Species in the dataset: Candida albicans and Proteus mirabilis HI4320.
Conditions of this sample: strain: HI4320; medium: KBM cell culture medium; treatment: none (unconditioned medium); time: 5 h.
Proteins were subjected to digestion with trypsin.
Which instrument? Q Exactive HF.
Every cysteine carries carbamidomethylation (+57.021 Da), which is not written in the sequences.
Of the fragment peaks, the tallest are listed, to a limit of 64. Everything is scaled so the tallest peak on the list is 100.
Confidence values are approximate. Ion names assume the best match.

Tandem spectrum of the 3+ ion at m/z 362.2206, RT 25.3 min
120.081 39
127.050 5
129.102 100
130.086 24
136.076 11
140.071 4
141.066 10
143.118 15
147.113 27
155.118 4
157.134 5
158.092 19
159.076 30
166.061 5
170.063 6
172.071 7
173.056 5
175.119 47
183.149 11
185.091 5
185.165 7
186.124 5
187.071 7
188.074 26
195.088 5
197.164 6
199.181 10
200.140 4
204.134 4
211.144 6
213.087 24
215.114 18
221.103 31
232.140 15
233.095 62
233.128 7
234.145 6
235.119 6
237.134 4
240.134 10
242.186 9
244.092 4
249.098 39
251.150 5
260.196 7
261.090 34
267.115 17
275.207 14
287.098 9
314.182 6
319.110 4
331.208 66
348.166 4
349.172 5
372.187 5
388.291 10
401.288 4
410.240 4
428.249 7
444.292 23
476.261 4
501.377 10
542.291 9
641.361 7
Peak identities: 175.119 = y1 +R; 232.140 = y2 +G; 331.208 = y3 +V; 444.292 = y4 +I; 428.249 = b4; 542.291 = b5 +N; 641.361 = b6 +V; 158.092 = y1-17; 215.114 = y2-17; 314.182 = y3-17; 410.240 = b4-18; 143.118 = a2; 372.187 = int KEN
Interpretation: GLKENVIVGR
Confidence: 99%
Not ruled out: nothing close
PTMs: none
Bond coverage: 6 of 9
Protein's organism: Proteus mirabilis
Stretches of unproven order: G1-E4